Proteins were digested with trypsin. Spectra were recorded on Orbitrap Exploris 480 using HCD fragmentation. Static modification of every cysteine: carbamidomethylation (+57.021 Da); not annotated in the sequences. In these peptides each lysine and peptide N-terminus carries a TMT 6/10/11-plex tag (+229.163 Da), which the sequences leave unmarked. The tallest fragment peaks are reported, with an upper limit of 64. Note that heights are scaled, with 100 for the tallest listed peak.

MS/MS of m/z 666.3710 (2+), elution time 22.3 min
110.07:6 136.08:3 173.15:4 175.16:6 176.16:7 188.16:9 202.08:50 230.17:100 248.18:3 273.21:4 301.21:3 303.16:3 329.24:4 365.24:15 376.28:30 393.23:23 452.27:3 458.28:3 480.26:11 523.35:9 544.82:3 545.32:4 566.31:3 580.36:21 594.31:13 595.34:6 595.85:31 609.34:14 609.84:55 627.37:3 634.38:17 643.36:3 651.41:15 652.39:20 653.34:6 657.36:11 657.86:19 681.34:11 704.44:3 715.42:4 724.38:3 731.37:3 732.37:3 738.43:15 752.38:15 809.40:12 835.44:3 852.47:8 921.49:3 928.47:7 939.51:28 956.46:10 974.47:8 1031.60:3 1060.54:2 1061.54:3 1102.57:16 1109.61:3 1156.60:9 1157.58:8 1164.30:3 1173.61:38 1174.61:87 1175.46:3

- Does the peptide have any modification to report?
  No reportable modification.

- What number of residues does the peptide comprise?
  8 residues in total.

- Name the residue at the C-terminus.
  It is lysine (K).

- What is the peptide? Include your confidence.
  1) YSNSAGFK, almost certain

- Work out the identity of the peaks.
  136.08: Imm-Y | 230.17: whole tag | 365.24: a1 | 376.28: y1 | 393.23: b1 | 452.27: a2 | 480.26: b2 | 523.35: y2 | 566.31: a3 | 580.36: y3 | 594.31: b3 | 634.38: y4-NH3 | 651.41: y4 | 657.36: prec-H2O^2+ | 657.86: prec-NH3^2+ | 681.34: b4 | 738.43: y5 | 752.38: b5 | 809.40: b6 | 835.44: y6-NH3 | 852.47: y6 | 921.49: y7-H2O | 939.51: y7 | 956.46: b7

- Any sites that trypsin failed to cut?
  It has none.

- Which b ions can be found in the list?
  b1, b2, b3, b4, b5, b6 and b7.

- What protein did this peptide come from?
  Thioredoxin family protein (EU348_01840, A0A411DHY6, Chryseobacterium indologenes), residues 103 to 110.